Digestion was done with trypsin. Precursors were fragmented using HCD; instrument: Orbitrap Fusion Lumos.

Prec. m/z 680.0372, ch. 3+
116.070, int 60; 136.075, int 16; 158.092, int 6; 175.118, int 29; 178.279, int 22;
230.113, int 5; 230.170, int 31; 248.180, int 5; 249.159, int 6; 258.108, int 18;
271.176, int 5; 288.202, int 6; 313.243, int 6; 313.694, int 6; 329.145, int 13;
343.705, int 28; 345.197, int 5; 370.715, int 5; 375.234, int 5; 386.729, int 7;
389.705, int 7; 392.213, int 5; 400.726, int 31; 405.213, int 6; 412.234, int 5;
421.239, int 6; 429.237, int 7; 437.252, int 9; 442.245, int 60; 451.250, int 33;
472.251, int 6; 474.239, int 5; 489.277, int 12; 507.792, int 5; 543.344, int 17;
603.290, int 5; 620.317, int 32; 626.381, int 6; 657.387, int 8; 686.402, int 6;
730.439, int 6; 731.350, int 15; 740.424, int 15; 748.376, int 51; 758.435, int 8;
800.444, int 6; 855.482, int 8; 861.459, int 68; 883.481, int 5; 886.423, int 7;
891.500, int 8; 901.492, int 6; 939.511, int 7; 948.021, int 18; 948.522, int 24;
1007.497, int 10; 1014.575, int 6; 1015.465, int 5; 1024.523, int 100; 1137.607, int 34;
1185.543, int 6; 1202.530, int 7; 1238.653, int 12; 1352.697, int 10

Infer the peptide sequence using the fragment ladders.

The precursor is at m/z 680.0372, its charge is 3+, and its neutral mass is 2037.090 Da.

y series (read from the C-terminus; start 19.018, water plus a proton):
y1 175.118: +156.100 = R
y2 288.202: +113.084 = L/I
y3 375.234: +87.032 = S
y4 489.277: +114.043 = N
y5 620.317: +131.040 = M
y6 748.376: +128.059 = Q
y7 861.459: +113.083 = L/I
y8 1024.523: +163.064 = Y
y9 1137.607: +113.084 = L/I
y10 1238.653: +101.046 = T
y11 1352.697: +114.044 = N
Remaining mass between the last y ion and MH+: 685.40 = a gap that this step does not resolve

b ions read from the N-terminal end; the starting point is a proton (1.007):
b(n) 329.145: +328.138 = a gap that this step does not resolve
b(n) 686.402: +357.257 = K(+229.16)
b(n) 800.444: +114.042 = N
b(n) 901.492: +101.048 = T
b(n) 1014.575: +113.083 = L/I

Result: (328.138 Da)K(tmt)NTLYLQMNSLR, incomplete where a mass is shown. I and L are not distinguished.

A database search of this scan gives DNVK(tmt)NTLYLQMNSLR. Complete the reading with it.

Gap 328.138 -> DNV (328.138)
Whole peptide: calculated 2037.088 Da, measured 2037.090.

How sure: very strong, 99%
Labelled peaks: immonium Y 136.08, y1-NH3 158.09, y1 175.12, intact tag 230.17, y2-NH3 271.18, y2 288.20, b3 329.15, b4²⁺ 343.71, y3 375.23, b5-NH3²⁺ 392.21, b5²⁺ 400.73, internal YLQ 405.21, b6-H2O²⁺ 442.25, b6²⁺ 451.25, y4-NH3 472.25, y4 489.28, b7²⁺ 507.79, y5-NH3 603.29, y5 620.32, b4 686.40, y6-NH3 731.35, y6 748.38, b5 800.44, y12²⁺ 855.48, y7 861.46, b6-H2O 883.48, b6 901.49, y8-NH3 1007.50, b7 1014.58, y8 1024.52, y9 1137.61, y10 1238.65, y11 1352.70